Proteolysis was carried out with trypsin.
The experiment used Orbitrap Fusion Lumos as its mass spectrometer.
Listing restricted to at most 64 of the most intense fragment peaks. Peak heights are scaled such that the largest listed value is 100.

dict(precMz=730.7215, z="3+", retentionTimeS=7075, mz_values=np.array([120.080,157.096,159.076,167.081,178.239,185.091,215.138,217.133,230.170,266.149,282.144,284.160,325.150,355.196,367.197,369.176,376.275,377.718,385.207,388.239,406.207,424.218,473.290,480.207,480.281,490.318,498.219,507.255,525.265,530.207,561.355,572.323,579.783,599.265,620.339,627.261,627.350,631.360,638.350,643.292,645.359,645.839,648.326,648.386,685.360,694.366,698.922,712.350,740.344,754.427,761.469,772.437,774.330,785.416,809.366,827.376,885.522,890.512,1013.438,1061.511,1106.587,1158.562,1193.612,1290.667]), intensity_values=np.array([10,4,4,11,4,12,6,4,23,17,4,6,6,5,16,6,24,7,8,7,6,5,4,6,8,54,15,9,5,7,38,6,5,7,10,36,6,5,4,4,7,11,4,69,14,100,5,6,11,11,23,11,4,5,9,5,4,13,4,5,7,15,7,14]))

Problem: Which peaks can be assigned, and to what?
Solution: 376.28 = y(1); 490.32 = y(2); 561.36 = y(3); 648.39 = y(4); 761.47 = y(5); 890.51 = y(6); 1106.59 = y(8); 1193.61 = y(9); 1290.67 = y(10); 645.84 = y(10)^2+; 694.37 = y(11)^2+; 159.08 = b(2); 473.29 = y(2)-17; 631.36 = y(4)-17; 685.36 = y(11)-18^2+; 325.15 = b(4)-18; 424.22 = b(5)-18; 525.27 = b(6)-18; 638.35 = b(7)-18; 785.42 = b(8)-18; 157.10 = internal PS-28; 167.08 = internal PS-18; 185.09 = internal PS; 215.14 = internal TL; 266.15 = internal PSV-18; 282.14 = internal PPS; 284.16 = internal PSV; 355.20 = internal APSV; 369.18 = internal PPSS; 385.21 = internal PSVT; 498.22 = internal PPSSE; 530.21 = internal PSSEE; 627.26 = internal PPSSEE; 643.29 = internal PSSEEL; 645.36 = internal PSVTLF; 120.08 = imm(F); 230.17 = whole tag

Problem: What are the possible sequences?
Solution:
#1 SAPSVTLFPPSSEELSANK[TMT6plex] - 0.99